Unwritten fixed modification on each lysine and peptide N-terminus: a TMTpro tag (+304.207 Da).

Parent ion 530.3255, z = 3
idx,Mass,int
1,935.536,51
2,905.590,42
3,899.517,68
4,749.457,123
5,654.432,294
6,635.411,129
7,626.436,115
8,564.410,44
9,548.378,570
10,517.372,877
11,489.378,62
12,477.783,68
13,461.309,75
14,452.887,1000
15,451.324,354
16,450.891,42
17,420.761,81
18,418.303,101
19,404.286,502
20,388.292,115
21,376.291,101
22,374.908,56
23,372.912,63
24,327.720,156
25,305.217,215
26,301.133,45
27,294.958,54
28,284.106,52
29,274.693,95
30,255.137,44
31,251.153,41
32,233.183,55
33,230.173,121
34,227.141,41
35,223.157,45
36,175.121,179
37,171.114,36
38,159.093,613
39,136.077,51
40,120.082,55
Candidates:
1) VIHWNSPK [99%]
PTMs: only the fixed ones
Chemical formula: C62[13C]14H119N15[15N]4O17
Mass error: +10.3 ppm
Intensity explained: 66%
Backbone bonds with an ion: 7 of 7
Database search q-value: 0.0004
Annotated peaks: 451.32 (y1); 548.38 (y2); 274.69 (y2^2); 635.41 (y3); 749.46 (y4); 935.54 (y5); 404.29 (b1); 517.37 (b2); 654.43 (b3); 327.72 (b3^2); 420.76 (b4^2); 477.78 (b5^2); 376.29 (a1); 489.38 (a2); 626.44 (a3); 223.16 (internal IH-CO); 251.15 (internal IH); 301.13 (internal WN); 159.09 (imm(W)); 305.22 (whole tag)

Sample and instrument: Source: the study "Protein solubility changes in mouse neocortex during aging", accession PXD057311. The sample is from Mus musculus. Conditions of this sample: run type: fraction series; material: neocortex; fraction: basic pH fraction 30. Digestion of the proteins employed trypsin. Data were collected with HCD fragmentation on Orbitrap Exploris 480.